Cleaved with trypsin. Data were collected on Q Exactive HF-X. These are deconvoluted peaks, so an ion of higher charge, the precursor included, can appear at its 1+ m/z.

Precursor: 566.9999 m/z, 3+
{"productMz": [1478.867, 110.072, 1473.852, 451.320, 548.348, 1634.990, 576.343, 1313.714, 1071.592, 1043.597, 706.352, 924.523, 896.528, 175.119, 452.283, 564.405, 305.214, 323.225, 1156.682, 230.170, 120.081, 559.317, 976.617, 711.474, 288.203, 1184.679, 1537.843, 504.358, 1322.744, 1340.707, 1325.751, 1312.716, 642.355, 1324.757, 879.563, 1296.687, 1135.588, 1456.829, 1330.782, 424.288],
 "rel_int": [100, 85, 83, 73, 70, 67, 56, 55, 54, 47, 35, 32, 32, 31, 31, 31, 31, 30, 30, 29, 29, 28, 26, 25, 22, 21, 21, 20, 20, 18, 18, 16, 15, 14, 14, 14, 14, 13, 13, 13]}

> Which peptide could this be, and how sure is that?
(tmtpro)-RDM(ox)PPAFIK(tmtpro)
Estimated probability: 99%
Not ruled out: nothing close

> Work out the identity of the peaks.
y1 +K(tmtpro) = 451.32 | y2 +I = 564.41 | y3 +F = 711.47 | y5 +PA = 879.56 | y6 +P = 976.62 | b2 +(tmtpro)-RD = 576.34 | b7 = 1135.59 | b2-17 = 559.32 | b3-17 = 706.35 | b6-64 = 924.52 | b7-64 = 1071.59 | b8-64 = 1184.68 | a2 = 548.35 | imm. F = 120.08 | tag ion = 305.21